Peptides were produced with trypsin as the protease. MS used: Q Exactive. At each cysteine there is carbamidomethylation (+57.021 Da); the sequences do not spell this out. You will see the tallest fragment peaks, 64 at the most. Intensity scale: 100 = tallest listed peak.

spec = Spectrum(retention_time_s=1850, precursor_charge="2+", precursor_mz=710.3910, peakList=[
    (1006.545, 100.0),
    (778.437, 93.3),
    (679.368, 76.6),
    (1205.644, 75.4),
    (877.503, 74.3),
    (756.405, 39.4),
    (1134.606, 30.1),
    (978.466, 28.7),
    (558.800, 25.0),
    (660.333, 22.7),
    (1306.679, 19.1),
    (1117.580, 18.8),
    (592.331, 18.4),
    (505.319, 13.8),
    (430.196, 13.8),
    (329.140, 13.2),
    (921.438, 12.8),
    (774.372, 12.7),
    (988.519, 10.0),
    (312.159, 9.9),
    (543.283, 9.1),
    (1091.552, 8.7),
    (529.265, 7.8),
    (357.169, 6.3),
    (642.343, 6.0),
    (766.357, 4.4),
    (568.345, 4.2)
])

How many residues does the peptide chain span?
The peptide is 14 residues long.

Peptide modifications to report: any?
No, nothing to report.

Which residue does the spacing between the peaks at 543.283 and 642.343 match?
The match is valine (V): gap 99.060, residue mass 99.068.

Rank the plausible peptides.
1) ITAQEVVSSGSITK	99%

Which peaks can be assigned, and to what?
430.196 = internal TAQE, 543.283 = b5, 558.800 = y11-H2O++, 592.331 = y6, 642.343 = b6, 679.368 = y7, 778.437 = y8, 877.503 = y9, 988.519 = y10-H2O, 1006.545 = y10, 1117.580 = y11-NH3, 1134.606 = y11, 1205.644 = y12, 1306.679 = y13

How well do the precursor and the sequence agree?
With a calculated m/z of 710.3881, the error comes to +4.1 ppm.

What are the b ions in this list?
b5 and b6.